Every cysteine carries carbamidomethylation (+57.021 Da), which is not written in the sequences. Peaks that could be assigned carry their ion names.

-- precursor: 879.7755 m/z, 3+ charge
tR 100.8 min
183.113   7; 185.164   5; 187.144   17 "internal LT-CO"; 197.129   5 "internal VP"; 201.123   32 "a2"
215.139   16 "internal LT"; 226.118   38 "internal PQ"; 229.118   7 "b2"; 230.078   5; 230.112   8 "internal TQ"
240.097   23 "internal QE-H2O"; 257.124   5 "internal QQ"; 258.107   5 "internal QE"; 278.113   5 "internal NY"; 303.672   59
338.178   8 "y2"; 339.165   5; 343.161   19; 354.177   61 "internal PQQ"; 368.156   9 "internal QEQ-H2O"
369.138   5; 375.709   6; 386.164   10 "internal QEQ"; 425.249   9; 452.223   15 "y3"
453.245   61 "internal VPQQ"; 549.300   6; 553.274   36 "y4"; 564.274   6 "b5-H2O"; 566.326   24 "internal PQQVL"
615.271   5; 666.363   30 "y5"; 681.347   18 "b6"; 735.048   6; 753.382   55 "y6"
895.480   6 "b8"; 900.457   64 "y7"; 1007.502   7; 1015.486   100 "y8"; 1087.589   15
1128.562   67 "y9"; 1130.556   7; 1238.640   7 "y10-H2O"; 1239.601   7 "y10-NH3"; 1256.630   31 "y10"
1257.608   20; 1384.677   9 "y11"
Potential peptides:
  EVPQQVLTTQEQQLDFSLTNYR [99%]
Mods: none
Calculated mass: 2636.3082 Da
Mass error: -1.3 ppm
Bond coverage: 13 of 21
Protein match: Serine hydrolase (IGS65_003695, A0AAX1K4A0)
Position in protein: 145-166
Taxon: Streptococcus mutans
Precursor neutral mass: 2636.305 Da
Residues whose order the peaks leave open: E1-V2, P3-V6, L7-T8, T9-E11, Y21-R22

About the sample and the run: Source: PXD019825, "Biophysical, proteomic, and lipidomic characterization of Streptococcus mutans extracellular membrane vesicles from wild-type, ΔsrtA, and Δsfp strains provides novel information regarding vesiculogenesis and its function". Derived from Streptococcus mutans serotype C. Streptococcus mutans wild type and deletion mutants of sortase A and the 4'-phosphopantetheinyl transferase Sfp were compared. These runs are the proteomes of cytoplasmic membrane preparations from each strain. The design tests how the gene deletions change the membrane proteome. Conditions of this sample: material: cytoplasmic membrane; medium: Terleckyj defined medium; genotype: wild type. The protein sample was treated with trypsin for digestion. The instrument used was Q Exactive HF.